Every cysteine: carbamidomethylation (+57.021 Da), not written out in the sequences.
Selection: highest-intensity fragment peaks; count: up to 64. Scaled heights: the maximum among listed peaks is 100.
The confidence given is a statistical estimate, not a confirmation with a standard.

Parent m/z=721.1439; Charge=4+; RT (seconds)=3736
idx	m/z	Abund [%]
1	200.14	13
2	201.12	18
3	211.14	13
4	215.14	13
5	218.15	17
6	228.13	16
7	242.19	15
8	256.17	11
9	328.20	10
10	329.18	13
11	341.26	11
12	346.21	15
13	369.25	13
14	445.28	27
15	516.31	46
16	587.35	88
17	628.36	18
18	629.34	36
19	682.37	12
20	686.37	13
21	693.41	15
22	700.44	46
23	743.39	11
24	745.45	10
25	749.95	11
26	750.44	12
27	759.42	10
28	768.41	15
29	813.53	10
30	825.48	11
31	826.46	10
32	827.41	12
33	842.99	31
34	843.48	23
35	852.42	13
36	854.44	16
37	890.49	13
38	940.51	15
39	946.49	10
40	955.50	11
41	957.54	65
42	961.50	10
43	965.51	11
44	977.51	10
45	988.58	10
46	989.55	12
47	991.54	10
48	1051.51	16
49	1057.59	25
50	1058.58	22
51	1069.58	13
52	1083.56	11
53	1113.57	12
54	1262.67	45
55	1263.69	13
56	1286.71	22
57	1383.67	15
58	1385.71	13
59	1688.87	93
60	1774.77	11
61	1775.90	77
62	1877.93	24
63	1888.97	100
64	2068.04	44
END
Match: IKVLGQGEENEGELVTKDELLAAVQAK
Confidence: confident, 99%
Close rivals: none in contention
PTMs: none
Elemental formula: C125H213N33O44
Precursor mass error: +0.7 ppm
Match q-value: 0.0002
Protein match: Histidine--tRNA ligase, mitochondrial (HTS1, Q5AJX0)
Order taken from the database: I1-K2, L4-E8, E9-E11, G12-E13, T16-K17, D18-E19, A26-K27
Peak identities: 200.14 y2-H2O+ | 201.12 y2-NH3+ | 218.15 y2+ | 242.19 b2+ | 256.17 internal LAA | 328.20 y3-H2O+ | 329.18 y3-NH3+ | 341.26 b3+ | 346.21 y3+ | 369.25 internal LLAA | 445.28 y4+ | 516.31 y5+ | 587.35 y6+ | 686.37 y19+++ | 693.41 y13++ | 700.44 y7+ | 749.95 y14++ | 813.53 y8+ | 825.48 b8+ | 842.99 y16++ | 955.50 y18-H2O++ | 961.50 b18-H2O++ | 1057.59 y10+ | 1113.57 y21-NH3++ | 1286.71 y12+ | 1383.67 b13+

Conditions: Source organism: Candida albicans. The study develops mass spectrometry and bioinformatics pipelines to detect low-level amino acid misincorporation across the Candida albicans proteome. It compares a wild-type strain with an engineered strain that misincorporates leucine at high levels at CUG codons. Each lysate was split into 8 gel fractions, and the fractions were reinjected using exclusion lists. The sample: strain: T0; genotype: wild type; material: cells; medium: YPD; time: exponential phase (OD 1.0-1.5). Proteolysis: trypsin. Acquisition instrument: Q Exactive.